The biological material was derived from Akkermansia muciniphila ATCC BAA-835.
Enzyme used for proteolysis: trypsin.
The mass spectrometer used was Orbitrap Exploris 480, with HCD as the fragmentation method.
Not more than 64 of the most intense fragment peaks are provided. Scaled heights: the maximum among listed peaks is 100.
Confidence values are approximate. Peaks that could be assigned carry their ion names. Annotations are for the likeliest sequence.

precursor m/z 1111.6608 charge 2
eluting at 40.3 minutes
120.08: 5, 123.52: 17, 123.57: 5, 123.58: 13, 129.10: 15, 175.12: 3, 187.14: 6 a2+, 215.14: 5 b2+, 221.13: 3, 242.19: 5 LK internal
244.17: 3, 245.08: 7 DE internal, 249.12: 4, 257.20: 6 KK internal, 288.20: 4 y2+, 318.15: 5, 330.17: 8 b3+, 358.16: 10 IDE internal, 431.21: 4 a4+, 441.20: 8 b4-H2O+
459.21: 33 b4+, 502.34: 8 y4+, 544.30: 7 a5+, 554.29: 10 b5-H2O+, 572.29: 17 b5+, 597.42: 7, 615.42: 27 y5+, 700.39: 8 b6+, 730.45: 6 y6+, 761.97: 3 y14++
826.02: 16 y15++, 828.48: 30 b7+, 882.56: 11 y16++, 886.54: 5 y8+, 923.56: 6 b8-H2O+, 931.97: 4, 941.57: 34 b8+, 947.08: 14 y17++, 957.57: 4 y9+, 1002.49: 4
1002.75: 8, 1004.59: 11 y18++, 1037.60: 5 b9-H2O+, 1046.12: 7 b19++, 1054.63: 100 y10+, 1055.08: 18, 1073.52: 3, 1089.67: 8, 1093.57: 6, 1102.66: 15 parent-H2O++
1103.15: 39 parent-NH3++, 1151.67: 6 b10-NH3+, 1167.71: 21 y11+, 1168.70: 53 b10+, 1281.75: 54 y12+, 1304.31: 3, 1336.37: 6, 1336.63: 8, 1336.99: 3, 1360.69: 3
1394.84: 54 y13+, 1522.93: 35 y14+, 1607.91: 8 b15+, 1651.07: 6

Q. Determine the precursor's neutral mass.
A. Evaluating 2 × (m/z − 1.00728) gives 2221.307 Da.

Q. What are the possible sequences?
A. TIDELKKLNLPAGVDITIRI
Probability: 99%